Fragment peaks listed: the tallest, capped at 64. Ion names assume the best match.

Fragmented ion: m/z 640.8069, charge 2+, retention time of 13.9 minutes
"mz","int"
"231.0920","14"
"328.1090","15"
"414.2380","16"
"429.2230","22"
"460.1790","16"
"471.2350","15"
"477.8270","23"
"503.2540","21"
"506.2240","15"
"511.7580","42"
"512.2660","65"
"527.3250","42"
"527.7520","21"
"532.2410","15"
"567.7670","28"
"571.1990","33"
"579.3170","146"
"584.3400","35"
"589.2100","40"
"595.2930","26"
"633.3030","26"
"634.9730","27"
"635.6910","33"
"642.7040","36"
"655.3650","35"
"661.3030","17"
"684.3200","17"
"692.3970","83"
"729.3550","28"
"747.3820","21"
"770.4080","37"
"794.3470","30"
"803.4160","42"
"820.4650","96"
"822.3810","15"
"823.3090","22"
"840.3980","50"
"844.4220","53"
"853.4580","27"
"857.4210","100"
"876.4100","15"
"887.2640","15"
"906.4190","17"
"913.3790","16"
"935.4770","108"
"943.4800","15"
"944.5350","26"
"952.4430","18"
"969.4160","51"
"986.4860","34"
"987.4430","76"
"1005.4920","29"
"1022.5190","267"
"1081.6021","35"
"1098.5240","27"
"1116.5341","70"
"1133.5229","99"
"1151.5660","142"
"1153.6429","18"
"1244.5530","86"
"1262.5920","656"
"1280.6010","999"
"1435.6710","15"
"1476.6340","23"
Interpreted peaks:
579.32	y4
692.40	y5
820.47	y6
935.48	y7
1022.52	y8
511.76	y8^2
1151.57	y9
589.21	b5
987.44	b8
803.42	y6-17
1005.49	y8-17
503.25	y8-17^2
1133.52	y9-18
567.77	y9-17^2
328.11	b3-18
571.20	b5-18
840.40	b7-18
969.42	b8-18
1098.52	b9-17
231.09	a2
1280.60	prec
414.24	internal REK
527.33	internal IREK
Proposed peptide: EESDQIREKF (confidence 99%)
Modified residues: none | Formula: C54H85N15O21 | Matched intensity: 57% | Bond coverage: 7 of 9 | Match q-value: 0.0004 | Protein match: Pre-mRNA-splicing factor ATP-dependent RNA helicase PRP16 (DHX38, Q92620) | Protein positions: 992-1001 | Organism: Homo sapiens | Observed mass: 1279.599 Da

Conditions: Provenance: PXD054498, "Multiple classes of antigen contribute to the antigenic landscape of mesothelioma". The sample originates from Homo sapiens. Sample details: material: pleural effusion cells; clinical group: epithelioid malignant pleural mesothelioma; extract: HLA class I peptides (W6/32 immunoprecipitation). Protease digestion: not performed. Which instrument? Bruker Daltonics timsTOF series.